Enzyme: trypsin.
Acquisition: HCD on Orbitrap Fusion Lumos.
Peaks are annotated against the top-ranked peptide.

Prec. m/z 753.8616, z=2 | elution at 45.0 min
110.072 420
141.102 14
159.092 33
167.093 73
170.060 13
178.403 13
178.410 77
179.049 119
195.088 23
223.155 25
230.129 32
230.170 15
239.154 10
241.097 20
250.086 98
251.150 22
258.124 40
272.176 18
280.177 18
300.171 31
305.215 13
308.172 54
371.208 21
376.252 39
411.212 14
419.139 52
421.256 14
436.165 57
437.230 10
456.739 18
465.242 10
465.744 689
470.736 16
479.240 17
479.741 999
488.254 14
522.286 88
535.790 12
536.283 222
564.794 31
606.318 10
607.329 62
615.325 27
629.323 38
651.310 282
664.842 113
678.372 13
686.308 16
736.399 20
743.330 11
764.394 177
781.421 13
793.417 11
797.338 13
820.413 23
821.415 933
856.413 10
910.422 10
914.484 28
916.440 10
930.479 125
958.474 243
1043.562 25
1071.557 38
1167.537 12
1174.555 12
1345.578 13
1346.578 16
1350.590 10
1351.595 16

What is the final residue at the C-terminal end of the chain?
Residue: cysteine (C).

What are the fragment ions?
179.05 -> y1+ +C(cam), 250.09 -> y2+ +A, 436.17 -> y3+ +W, 686.31 -> y5+ +HI, 743.33 -> y6+ +G, 856.41 -> y7+ +L, 376.25 -> b1+ +(tmtpro)-A, 536.28 -> b2+ +C(cam), 651.31 -> b3+ +D, 764.39 -> b4+ +L, 821.42 -> b5+ +G, 958.47 -> b6+ +H, 479.74 -> b6++, 1071.56 -> b7+ +I, 629.32 -> b8++ +W, 664.84 -> b9++ +A, 470.74 -> b6-H2O++, 736.40 -> a4+, 793.42 -> a5+, 930.48 -> a6+, 1043.56 -> a7+, 167.09 -> internal GH-CO, 195.09 -> internal GH, 223.16 -> internal HI-CO, 230.13 -> internal WA-CO, 251.15 -> internal HI, 258.12 -> internal WA, 272.18 -> internal IW-CO, 300.17 -> internal IW, 308.17 -> internal LGH, 371.21 -> internal IWA, 421.26 -> internal LGHI, 437.23 -> internal HIW, 110.07 -> imm. H, 159.09 -> imm. W, 305.22 -> cleaved tag

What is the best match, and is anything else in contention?
(tmtpro)-AC(cam)DLGHIWAC(cam) [confident, 99%]

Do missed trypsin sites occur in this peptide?
None.

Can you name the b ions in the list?
b1, b2, b3, b4, b5, b6, b7, b8 and b9.

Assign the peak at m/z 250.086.
The peak at m/z 250.086 belongs to y2+, i.e. the last 2 residues (AC), charge 1+.

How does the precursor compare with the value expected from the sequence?
m/z (calc) = 753.8613; error = +0.4 ppm.